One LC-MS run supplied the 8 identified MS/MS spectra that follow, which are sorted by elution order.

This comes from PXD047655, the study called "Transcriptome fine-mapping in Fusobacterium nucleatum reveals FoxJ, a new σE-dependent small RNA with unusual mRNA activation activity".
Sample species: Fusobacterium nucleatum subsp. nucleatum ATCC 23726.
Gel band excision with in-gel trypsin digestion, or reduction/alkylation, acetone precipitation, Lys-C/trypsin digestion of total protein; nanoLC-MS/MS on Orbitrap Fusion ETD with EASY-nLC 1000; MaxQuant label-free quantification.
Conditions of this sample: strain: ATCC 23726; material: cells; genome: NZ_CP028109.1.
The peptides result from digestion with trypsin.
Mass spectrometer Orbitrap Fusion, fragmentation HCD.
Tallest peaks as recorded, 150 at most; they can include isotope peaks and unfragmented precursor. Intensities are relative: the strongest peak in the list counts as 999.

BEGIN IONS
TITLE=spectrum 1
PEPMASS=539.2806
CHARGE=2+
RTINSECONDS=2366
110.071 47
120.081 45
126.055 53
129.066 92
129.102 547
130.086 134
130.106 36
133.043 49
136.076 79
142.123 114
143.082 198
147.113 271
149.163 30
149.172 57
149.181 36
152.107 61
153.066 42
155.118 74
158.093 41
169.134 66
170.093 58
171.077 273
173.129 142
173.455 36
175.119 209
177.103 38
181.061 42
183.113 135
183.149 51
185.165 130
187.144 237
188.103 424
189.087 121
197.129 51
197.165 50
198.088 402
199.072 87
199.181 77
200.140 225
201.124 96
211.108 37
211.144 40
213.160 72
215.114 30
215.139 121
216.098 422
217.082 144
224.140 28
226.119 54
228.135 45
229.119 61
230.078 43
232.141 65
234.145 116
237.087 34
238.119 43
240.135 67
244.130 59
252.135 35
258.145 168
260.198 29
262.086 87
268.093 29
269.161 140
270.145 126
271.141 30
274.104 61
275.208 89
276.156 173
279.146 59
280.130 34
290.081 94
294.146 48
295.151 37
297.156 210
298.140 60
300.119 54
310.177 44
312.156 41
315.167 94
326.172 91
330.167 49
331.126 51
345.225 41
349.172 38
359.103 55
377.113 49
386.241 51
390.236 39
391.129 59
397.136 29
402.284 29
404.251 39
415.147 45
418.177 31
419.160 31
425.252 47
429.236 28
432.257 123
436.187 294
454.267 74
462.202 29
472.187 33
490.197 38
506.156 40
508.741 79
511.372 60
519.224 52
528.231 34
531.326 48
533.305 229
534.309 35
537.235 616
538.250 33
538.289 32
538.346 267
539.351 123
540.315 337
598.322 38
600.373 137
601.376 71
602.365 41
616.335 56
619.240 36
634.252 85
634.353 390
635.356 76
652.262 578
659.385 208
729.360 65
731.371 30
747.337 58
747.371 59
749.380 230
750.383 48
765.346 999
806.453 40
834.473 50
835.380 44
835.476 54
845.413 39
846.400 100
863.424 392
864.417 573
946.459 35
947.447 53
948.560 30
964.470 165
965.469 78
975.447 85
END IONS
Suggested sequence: LTNDTTSLGR (99%)
Modifications: none | Chemical formula: C43H76N14O18 | Bond coverage: 9 of 9
Fragment ions: y1 (175.119), y2 (232.141), y3 (345.225), y4 (432.257), y5 (533.305), y6 (634.353), y7 (749.380), y8 (863.424), y9 (964.470), b2 (215.139), y1-NH3 (158.093), y2-NH3 (215.114), y7-H2O (731.371), y8-H2O (845.413), y8-NH3 (846.400), y9-H2O (946.459), y9-NH3 (947.447), b2-H2O (197.129), b3-NH3 (312.156), b5-NH3 (528.231), a2 (187.144), y5 13C (534.309), y6 13C (635.356), y7 13C (750.383)
Likely also present: NTVLDTC[Carbamidomethyl]EK (2+), giving y1 (147.113), b2 (216.098), y2 (276.156), b3 (315.167), y3 (436.187), y4 (537.235), y5 (652.262), y6 (765.346), y7 (864.417), y8 (965.469)

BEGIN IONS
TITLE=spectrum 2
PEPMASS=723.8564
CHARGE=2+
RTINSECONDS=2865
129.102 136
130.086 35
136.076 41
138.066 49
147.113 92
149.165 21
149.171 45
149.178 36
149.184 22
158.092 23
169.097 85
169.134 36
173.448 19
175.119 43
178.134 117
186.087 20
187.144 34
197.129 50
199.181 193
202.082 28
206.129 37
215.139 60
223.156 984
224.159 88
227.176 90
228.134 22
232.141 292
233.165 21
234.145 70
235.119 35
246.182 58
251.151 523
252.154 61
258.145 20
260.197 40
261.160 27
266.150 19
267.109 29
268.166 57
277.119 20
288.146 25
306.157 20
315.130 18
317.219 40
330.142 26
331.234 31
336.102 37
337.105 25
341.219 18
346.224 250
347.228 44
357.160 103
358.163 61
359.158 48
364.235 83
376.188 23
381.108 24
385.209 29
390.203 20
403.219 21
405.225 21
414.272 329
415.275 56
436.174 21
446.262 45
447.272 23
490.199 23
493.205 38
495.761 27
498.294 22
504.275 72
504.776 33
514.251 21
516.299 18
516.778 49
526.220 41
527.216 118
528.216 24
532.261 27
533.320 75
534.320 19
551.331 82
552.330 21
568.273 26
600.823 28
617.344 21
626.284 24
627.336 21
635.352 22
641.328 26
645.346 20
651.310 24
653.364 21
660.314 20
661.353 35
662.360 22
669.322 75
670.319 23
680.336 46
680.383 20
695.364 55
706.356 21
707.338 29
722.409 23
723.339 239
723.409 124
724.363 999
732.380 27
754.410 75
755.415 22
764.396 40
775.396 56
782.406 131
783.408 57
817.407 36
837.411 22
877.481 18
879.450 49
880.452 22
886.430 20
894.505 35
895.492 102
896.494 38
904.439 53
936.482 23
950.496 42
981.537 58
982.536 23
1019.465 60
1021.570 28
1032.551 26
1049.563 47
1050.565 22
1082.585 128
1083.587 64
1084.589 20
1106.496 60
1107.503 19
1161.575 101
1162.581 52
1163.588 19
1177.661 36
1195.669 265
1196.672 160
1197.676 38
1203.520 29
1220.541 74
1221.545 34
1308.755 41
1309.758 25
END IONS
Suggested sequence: ILNSDENSQDALK (90%)
Modifications: none | Chemical formula: C59H99N17O25 | Bond coverage: 10 of 12
Fragment ions: y1 (147.113), y2 (260.197), y3 (331.234), y4 (446.262), y6 (661.353), y7 (775.396), y8 (904.439), y9 (1019.465), y10 (1106.496), y11 (1220.541), b2 (227.176), b3 (341.219), y1-H2O (129.102), y1-NH3 (130.086), y8-H2O (886.430), y11-NH3 (1203.520), a2 (199.181), y6 13C (662.360), y10 13C (1107.503), y11 13C (1221.545)
Likely also present: HIITSTIEHPAVK (2+), giving y2 (246.182), b2 (251.151), y3 (317.219), b3 (364.235), y4 (414.272), y5 (551.331), b6 (653.364), y8 (894.505), b8 (895.492), y9 (981.537), b9 (1032.551), y10 (1082.585), y11 (1195.669), y12 (1308.755)

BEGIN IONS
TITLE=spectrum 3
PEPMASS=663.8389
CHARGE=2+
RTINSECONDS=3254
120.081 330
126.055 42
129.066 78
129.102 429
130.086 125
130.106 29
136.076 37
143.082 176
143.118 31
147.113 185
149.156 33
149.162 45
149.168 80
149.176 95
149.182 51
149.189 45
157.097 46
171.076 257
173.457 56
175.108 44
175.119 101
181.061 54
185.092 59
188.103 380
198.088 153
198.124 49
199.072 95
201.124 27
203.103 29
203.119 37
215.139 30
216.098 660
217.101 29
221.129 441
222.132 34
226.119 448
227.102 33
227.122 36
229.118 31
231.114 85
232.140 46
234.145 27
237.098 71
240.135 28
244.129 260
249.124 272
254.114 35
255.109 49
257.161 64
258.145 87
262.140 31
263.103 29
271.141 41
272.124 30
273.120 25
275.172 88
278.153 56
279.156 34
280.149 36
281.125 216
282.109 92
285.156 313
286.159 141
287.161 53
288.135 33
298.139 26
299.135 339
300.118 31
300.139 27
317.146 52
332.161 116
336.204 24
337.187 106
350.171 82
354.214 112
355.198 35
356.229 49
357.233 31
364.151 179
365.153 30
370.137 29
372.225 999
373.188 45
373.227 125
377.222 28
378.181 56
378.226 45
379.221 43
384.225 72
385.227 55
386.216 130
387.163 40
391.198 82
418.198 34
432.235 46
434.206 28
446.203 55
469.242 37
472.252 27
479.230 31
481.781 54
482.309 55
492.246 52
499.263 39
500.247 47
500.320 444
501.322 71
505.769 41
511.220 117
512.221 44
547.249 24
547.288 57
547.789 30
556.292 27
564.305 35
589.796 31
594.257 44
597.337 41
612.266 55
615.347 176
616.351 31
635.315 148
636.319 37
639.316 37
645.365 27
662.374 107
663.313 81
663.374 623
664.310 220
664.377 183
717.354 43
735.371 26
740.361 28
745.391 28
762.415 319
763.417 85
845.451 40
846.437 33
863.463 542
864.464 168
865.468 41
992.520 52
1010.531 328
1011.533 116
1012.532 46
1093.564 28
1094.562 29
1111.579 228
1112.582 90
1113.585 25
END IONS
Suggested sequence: NTTFTFDKPQK (99%)
Modifications: none | Chemical formula: C60H91N15O19 | Bond coverage: 9 of 10
Fragment ions: y1 (147.113), y2 (275.172), y3 (372.225), y4 (500.320), y5 (615.347), y6 (762.415), y7 (863.463), y7++ (432.235), y8 (1010.531), y8++ (505.769), y9 (1111.579), y9++ (556.292), b2 (216.098), b3 (317.146), y1-H2O (129.102), y1-NH3 (130.086), y2-H2O (257.161), y2-NH3 (258.145), y3-H2O (354.214), y3-NH3 (355.198), y4-H2O (482.309), y5-H2O (597.337), y6-NH3 (745.391), y7-H2O (845.451), y7-NH3 (846.437), y8-H2O (992.520), y9-H2O (1093.564), y9-NH3 (1094.562), y9-H2O++ (547.288), b2-H2O (198.088), b2-NH3 (199.072), b3-H2O (299.135), b3-NH3 (300.118), b4-H2O (446.203), b5-H2O (547.249), a2 (188.103), int(TT-CO) (175.108), int(TT-H2O) (185.092), int(PQ-CO) (198.124), int(TT) (203.103), int(TF-CO) (221.129), int(PQ) (226.119), int(TF-H2O) (231.114), int(DK) (244.129), int(TF) (249.124), int(FD) (263.103), int(TTF-H2O) (332.161), int(TTF) (350.171), int(TFD) (364.151), int(FDK) (391.198), int(DKPQ) (469.242), int(TFDK) (492.246), int(FTFD) (511.220), Imm-F (120.081), y1-H2O 13C (130.106), b2 13C (217.101), int(TF-CO) 13C (222.132), int(PQ) 13C (227.122), b3-H2O 13C (300.139), int(TFD) 13C (365.153), y3 13C (373.227), y4 13C (501.322), int(FTFD) 13C (512.221), y9-H2O++ 13C (547.789), y5 13C (616.351), y6 13C (763.417), y7 13C (864.464), y7 13C2 (865.468), y8 13C (1011.533), y8 13C2 (1012.532), y9 13C (1112.582), y9 13C2 (1113.585)

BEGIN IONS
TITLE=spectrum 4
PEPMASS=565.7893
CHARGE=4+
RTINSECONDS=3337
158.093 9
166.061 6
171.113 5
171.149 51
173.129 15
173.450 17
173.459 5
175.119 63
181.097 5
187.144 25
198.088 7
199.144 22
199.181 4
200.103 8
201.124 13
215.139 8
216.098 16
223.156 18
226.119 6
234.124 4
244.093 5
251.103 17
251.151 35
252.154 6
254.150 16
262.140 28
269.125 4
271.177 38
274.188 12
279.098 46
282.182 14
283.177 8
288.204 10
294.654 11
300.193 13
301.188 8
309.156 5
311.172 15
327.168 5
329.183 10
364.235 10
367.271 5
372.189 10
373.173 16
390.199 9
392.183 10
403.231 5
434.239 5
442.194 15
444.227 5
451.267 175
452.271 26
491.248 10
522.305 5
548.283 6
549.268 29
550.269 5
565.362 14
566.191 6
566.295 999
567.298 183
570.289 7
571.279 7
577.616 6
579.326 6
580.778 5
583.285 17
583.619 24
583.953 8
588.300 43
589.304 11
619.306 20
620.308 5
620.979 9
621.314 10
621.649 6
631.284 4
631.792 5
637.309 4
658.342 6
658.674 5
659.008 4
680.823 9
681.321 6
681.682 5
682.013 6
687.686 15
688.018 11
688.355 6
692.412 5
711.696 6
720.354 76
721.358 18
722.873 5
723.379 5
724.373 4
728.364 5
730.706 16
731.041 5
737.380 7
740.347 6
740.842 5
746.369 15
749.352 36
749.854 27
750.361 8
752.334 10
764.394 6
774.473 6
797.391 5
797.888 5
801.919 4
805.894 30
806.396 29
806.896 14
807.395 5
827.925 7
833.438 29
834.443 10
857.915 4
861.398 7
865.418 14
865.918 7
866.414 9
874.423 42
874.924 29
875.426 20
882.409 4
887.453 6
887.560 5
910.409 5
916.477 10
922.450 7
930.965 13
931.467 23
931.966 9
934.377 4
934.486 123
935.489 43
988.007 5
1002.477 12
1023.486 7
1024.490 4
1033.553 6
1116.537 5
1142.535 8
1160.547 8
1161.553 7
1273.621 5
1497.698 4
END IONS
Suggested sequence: AGASIIHLHVREDDGTPTQDK (99%)
Modifications: none | Chemical formula: C95H154N30O34 | Bond coverage: 13 of 20
Fragment ions: y2 (262.140), y3 (390.199), y4 (491.248), y5 (588.300), y5++ (294.654), y7 (746.369), y8 (861.398), y11++ (631.284), y12++ (680.823), y13 (1497.698), y13++ (749.352), y14++ (805.894), y15++ (874.423), y15+++ (583.285), y16++ (930.965), y16+++ (620.979), y18+++ (687.686), b3 (200.103), y3-H2O (372.189), y3-NH3 (373.173), y5-H2O (570.289), y5-NH3 (571.279), y7-H2O (728.364), y13-H2O++ (740.347), y15-H2O++ (865.418), y16-NH3++ (922.450), b4-H2O (269.125), b16-H2O++ (827.925), int(GAS-H2O) (198.088), int(GAS) (216.098), int(PTQ-H2O) (309.156), int(PTQ) (327.168), int(GASI) (329.183), int(IIH) (364.235), int(PTQD) (442.194), int(SIIH) (451.267), int(SIIH) 13C (452.271), y15+++ 13C (583.619), y15+++ 13C2 (583.953), y5 13C (589.304), y16+++ 13C (621.314), y16+++ 13C2 (621.649), y11++ 13C (631.792), y12++ 13C (681.321), y18+++ 13C (688.018), y18+++ 13C2 (688.355), y13-H2O++ 13C (740.842), y13++ 13C (749.854), y13++ 13C2 (750.361), y14++ 13C (806.396), y14++ 13C2 (806.896), y14++ 13C3 (807.395), y15-H2O++ 13C (865.918), y15-H2O++ 13C2 (866.414), y15++ 13C (874.924), y15++ 13C2 (875.426), y16++ 13C (931.467), y16++ 13C2 (931.966)

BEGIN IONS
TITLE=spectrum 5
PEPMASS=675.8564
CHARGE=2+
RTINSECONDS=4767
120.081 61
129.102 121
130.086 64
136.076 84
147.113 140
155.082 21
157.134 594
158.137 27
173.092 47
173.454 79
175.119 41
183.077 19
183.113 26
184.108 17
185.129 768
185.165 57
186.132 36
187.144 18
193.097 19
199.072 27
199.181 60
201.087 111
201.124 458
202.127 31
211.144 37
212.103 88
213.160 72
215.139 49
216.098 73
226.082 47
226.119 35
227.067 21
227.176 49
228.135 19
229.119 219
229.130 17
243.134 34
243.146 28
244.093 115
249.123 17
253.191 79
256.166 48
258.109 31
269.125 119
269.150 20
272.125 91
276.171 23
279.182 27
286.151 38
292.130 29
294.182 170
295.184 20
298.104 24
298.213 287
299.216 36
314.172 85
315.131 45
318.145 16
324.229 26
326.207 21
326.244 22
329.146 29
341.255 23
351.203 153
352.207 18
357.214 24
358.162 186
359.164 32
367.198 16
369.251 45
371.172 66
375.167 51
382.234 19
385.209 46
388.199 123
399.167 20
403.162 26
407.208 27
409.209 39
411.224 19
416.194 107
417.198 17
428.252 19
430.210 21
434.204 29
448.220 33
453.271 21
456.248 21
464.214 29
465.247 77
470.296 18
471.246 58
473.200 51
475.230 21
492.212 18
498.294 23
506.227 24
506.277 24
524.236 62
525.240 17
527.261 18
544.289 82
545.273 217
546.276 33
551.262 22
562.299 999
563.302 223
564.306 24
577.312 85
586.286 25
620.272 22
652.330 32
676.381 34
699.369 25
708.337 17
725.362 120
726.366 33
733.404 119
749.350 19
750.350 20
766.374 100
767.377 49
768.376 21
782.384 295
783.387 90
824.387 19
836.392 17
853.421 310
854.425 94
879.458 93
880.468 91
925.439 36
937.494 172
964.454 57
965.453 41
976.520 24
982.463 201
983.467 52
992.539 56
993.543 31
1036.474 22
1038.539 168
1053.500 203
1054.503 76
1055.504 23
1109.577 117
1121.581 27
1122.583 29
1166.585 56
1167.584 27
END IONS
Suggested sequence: ALLAEAGYPNGFK (99%)
Modifications: none | Chemical formula: C63H95N15O18 | Bond coverage: 11 of 12
Fragment ions: y1 (147.113), y2 (294.182), y3 (351.203), y4 (465.247), y5 (562.299), y6 (725.362), y7 (782.384), y8 (853.421), y9 (982.463), y10 (1053.500), y11 (1166.585), b2 (185.129), b3 (298.213), b4 (369.251), b5 (498.294), y1-H2O (129.102), y1-NH3 (130.086), y2-H2O (276.171), y4-NH3 (448.220), y5-NH3 (545.273), y6-NH3 (708.337), y8-NH3 (836.392), y9-H2O (964.454), y10-NH3 (1036.474), a2 (157.134), a4 (341.255), a5 (470.296), int(AE-CO) (173.092), int(AE-H2O) (183.077), int(PN-CO) (184.108), int(LL-CO) (199.181), int(AE) (201.087), int(PN) (212.103), int(LL) (227.176), int(EAG) (258.109), int(PNG) (269.125), int(AEA) (272.125), int(AGY) (292.130), int(LAE) (314.172), int(GYP) (318.145), int(AEAG) (329.146), int(YPN) (375.167), int(LAEA) (385.209), int(PNGF) (416.194), Imm-F (120.081), Imm-Y (136.076), a2 13C (158.137), b2 13C (186.132), y2 13C (295.184), b3 13C (299.216), y3 13C (352.207), int(PNGF) 13C (417.198), y5-NH3 13C (546.276), y5 13C (563.302), y5 13C2 (564.306), y6 13C (726.366), y7 13C (783.387), y8 13C (854.425), y9-H2O 13C (965.453), y9 13C (983.467), y10 13C (1054.503), y10 13C2 (1055.504), y11 13C (1167.584)
Likely also present: DLELINKDDFK (2+), giving b2 (229.119), b3 (358.162), y3 (409.209), b4 (471.246), y4 (524.236), y5 (652.330), y6 (766.374), y7 (879.458), y8 (992.539), y9 (1121.581)

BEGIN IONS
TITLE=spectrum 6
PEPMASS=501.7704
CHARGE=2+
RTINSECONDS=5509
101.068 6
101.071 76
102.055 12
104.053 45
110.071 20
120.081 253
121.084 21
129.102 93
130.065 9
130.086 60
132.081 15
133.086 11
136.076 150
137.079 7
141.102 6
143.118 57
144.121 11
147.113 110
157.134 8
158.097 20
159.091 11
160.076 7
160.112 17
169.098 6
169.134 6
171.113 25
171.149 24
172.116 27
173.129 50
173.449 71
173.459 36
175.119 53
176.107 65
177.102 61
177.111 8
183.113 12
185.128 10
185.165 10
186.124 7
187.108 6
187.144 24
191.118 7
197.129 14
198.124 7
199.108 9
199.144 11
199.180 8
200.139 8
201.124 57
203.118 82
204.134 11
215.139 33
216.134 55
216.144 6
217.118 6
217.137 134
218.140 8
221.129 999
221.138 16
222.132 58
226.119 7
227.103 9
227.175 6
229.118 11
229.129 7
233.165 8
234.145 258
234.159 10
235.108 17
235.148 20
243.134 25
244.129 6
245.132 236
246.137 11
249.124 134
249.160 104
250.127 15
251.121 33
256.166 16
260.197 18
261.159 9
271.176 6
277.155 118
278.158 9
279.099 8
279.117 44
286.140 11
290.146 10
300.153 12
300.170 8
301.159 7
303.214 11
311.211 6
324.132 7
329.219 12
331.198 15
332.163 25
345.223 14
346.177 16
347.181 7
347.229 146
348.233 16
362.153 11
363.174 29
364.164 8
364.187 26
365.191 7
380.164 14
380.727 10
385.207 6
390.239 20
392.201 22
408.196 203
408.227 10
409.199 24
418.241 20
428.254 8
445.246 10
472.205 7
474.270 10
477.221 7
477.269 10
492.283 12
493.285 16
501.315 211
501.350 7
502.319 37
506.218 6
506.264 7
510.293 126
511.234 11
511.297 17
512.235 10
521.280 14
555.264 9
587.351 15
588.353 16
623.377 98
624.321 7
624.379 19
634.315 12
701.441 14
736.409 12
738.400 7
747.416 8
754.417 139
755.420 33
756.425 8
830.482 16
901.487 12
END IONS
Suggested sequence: TFMLYLSK (99%)
Modifications: none | Chemical formula: C48H75N9O12S | Bond coverage: 7 of 7
Fragment ions: y1 (147.113), y2 (234.145), y3 (347.229), y4 (510.293), y5 (623.377), y6 (754.417), y7 (901.487), b2 (249.124), b3 (380.164), y1-H2O (129.102), y1-NH3 (130.086), y2-H2O (216.134), y2-NH3 (217.118), y3-H2O (329.219), y4-H2O (492.283), y6-H2O (736.409), b3-H2O (362.153), a2 (221.129), int(LS-CO) (173.129), int(LS-H2O) (183.113), int(LS) (201.124), int(ML-CO) (217.137), int(ML) (245.132), int(LY-CO) (249.160), int(FM-CO) (251.121), int(LY) (277.155), int(FM) (279.117), int(YLS-H2O) (346.177), int(YLS) (364.187), int(LYL) (390.239), int(FML) (392.201), int(MLY) (408.196), int(LYLS) (477.269), int(MLYL) (521.280), int(FMLY) (555.264), Imm-M (104.053), Imm-F (120.081), Imm-Y (136.076), Imm-F 13C (121.084), Imm-Y 13C (137.079), int(ML-CO) 13C (218.140), a2 13C (222.132), y2 13C (235.148), int(ML) 13C (246.137), b2 13C (250.127), int(LY) 13C (278.158), int(YLS-H2O) 13C (347.181), y3 13C (348.233), int(YLS) 13C (365.191), int(MLY) 13C (409.199), y4 13C (511.297), y5 13C (624.379), y6 13C (755.420), y6 13C2 (756.425)

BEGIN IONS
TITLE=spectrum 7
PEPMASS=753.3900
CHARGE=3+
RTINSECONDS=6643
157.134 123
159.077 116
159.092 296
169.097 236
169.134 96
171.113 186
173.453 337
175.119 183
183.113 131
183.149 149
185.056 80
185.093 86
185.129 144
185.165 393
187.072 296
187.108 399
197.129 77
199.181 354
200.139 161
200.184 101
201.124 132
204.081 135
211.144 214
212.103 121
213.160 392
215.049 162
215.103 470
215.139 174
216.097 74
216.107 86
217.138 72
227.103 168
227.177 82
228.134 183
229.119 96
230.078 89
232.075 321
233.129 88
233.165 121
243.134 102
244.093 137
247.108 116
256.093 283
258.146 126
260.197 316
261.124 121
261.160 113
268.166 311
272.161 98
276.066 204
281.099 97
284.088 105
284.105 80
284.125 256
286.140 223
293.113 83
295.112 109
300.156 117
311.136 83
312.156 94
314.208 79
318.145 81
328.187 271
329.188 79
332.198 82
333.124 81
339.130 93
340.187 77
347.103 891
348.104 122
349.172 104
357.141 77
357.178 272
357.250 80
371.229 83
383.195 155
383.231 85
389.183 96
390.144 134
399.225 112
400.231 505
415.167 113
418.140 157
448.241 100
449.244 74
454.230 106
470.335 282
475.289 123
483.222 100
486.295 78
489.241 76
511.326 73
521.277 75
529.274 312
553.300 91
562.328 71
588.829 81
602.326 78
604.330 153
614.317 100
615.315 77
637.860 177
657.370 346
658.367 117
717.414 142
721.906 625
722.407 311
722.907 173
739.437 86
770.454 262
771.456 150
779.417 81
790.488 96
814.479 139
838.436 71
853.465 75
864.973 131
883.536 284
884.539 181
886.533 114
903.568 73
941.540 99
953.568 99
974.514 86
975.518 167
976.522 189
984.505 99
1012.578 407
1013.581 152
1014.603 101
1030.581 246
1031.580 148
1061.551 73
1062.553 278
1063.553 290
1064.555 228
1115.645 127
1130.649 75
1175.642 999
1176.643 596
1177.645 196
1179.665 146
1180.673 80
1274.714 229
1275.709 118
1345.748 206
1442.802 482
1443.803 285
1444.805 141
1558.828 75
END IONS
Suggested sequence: AC[Carbamidomethyl]DALGLDPAVYELLKEPQR (99%)
Modifications: carbamidomethylation on C2 | Chemical formula: C99H160N26O32S | Bond coverage: 15 of 19
Fragment ions: y1 (175.119), y3 (400.231), y4 (529.274), y5 (657.370), y6 (770.454), y7 (883.536), y8 (1012.578), y9 (1175.642), y10 (1274.714), y10++ (637.860), y11 (1345.748), y12 (1442.802), y12++ (721.906), y13++ (779.417), b2 (232.075), b3 (347.103), b4 (418.140), a2 (204.081), a4 (390.144), int(PAV) (268.166), int(DPA) (284.125), int(GLD) (286.140), int(DAL) (300.156), int(DALG) (357.178), int(LKE) (371.229), int(GLDP) (383.195), int(LGLD) (399.225), b3 13C (348.104), y5 13C (658.367), y12++ 13C (722.407), y12++ 13C2 (722.907), y6 13C (771.456), y7 13C (884.539), y8 13C (1013.581), y9 13C (1176.643), y9 13C2 (1177.645), y10 13C (1275.709), y12 13C (1443.803), y12 13C2 (1444.805)

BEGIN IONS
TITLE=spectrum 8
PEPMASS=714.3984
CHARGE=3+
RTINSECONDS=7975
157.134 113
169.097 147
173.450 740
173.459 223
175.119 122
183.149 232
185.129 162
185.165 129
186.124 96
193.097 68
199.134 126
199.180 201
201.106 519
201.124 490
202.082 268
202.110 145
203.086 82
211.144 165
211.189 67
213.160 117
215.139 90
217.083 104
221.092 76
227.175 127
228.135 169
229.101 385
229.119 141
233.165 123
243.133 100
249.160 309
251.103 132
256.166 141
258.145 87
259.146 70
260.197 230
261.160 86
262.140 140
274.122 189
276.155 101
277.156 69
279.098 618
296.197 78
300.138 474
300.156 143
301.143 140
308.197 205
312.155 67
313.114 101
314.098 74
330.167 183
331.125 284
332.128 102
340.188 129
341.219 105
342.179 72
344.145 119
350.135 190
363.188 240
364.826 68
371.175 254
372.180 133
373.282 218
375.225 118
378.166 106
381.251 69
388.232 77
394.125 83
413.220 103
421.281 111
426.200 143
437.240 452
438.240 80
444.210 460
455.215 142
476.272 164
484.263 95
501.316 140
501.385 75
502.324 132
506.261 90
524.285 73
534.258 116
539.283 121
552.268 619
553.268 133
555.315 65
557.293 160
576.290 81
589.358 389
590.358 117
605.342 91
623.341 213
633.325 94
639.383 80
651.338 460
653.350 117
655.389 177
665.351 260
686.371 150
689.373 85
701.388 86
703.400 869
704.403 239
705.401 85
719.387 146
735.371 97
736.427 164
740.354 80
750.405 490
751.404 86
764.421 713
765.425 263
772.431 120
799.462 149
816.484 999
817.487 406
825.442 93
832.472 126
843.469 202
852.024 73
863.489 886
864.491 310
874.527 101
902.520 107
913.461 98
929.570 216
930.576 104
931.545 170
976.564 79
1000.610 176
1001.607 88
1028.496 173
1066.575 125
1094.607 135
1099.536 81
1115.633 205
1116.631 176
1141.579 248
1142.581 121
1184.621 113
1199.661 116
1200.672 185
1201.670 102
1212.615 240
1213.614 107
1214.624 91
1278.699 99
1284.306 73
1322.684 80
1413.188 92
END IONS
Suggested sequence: LPPLEDVVYDALINSELIK (99%)
Modifications: none | Chemical formula: C99H161N21O31 | Bond coverage: 14 of 18
Fragment ions: y2 (260.197), y3 (373.282), y5 (589.358), y6 (703.400), y7 (816.484), y8 (929.570), y9 (1000.610), y10 (1115.633), y11 (1278.699), b2 (211.144), b3 (308.197), b4 (421.281), b6 (665.351), b7 (764.421), b8 (863.489), b10 (1141.579), b11 (1212.615), y6-NH3 (686.371), y7-NH3 (799.462), a2 (183.149), a7 (736.427), a11 (1184.621), int(DAL) (300.156), int(SEL-H2O) (312.155), int(NSE-H2O) (313.114), int(SEL) (330.167), int(NSE) (331.125), int(PLE) (340.188), int(LIN) (341.219), int(EDV) (344.145), int(YDA) (350.135), int(VYD) (378.166), int(PPLE) (437.240), int(INSE) (444.210), int(PLED) (455.215), int(PPLED) (552.268), int(PPLEDV) (651.338), int(PLEDVV) (653.350), int(NSE) 13C (332.128), int(PPLE) 13C (438.240), int(PPLED) 13C (553.268), y5 13C (590.358), y6 13C (704.403), y6 13C2 (705.401), b7 13C (765.425), y7 13C (817.487), b8 13C (864.491), y8 13C (930.576), y9 13C (1001.607), y10 13C (1116.631), b10 13C (1142.581), b11 13C (1213.614), b11 13C2 (1214.624)